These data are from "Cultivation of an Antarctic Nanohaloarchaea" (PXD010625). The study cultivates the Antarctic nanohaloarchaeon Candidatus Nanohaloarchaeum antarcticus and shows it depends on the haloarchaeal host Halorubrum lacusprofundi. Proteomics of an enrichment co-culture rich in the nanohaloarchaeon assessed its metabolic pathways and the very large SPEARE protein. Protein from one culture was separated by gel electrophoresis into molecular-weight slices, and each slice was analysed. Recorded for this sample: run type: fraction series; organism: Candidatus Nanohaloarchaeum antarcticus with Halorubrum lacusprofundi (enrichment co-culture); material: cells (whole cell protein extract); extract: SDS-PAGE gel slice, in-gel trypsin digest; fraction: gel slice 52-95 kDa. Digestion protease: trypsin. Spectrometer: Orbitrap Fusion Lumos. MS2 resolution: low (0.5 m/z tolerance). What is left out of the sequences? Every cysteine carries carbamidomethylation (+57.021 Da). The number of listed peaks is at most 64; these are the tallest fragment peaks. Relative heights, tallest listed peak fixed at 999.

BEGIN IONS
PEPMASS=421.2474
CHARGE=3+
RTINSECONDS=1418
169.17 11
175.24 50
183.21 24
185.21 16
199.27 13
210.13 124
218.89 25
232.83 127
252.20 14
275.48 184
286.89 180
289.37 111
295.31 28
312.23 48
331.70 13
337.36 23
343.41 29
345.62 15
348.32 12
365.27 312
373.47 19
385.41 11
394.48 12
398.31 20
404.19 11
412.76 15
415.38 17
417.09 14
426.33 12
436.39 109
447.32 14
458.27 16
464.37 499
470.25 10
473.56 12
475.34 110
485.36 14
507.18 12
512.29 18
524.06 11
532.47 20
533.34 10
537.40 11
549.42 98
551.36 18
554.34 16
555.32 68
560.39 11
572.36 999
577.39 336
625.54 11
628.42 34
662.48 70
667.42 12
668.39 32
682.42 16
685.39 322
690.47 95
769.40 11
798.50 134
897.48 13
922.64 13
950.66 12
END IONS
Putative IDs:
#1 RAHVILPYHR (confidence 99%)
Mods: none
Chemical formula: C58H92N20O12
Mass error: +0.0 ppm
Explained intensity: 83%
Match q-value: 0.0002
Interpreted peaks: y1+ = 175.24, b3++ = 183.21, b2-H2O+ = 210.13, b4++ = 232.83, y4++ = 286.89, b5++ = 289.37, y2-NH3+ = 295.31, y2+ = 312.23, y5++ = 343.41, b3+ = 365.27, a4+ = 436.39, b4+ = 464.37, y3+ = 475.34, a5+ = 549.42, y4-NH3+ = 555.32, y4+ = 572.36, b5+ = 577.39, a6+ = 662.48, y5-NH3+ = 668.39, y5+ = 685.39, b6+ = 690.47, y6+ = 798.50